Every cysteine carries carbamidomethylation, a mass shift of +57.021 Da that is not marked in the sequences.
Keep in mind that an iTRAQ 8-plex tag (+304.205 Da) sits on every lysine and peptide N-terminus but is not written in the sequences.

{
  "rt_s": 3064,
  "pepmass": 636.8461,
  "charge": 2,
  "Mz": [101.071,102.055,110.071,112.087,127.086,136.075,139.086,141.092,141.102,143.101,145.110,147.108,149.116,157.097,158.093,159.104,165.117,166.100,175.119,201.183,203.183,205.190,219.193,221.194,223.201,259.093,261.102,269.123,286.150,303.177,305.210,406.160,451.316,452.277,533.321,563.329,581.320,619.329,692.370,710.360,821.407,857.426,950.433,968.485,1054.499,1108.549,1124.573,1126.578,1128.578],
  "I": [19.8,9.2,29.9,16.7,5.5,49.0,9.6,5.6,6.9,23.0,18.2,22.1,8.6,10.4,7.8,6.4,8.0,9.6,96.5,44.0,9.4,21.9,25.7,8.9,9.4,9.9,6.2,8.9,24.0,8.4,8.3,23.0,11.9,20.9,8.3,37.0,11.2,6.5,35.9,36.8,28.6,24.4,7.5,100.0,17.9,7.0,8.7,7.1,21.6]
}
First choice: FEEFLQR (0.99)
PTMs: only the fixed ones
Chemical formula: C52[13C]7H89N14[15N]O16
Precursor mass error: -3.2 ppm
Intensity explained: 42%
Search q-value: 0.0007
Peak identities:
mz,ion
101.071,imm(Q)
102.055,imm(E)
112.087,imm(R-NH3)
158.093,y1-NH3
175.119,y1
286.150,y2-NH3
303.177,y2
305.210,cleaved tag
406.160,int EEF
452.277,b1
563.329,y4
581.320,b2
692.370,y5
710.360,b3
821.407,y6
857.426,b4

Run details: Digestion: trypsin. The instrument in this experiment was Q Exactive.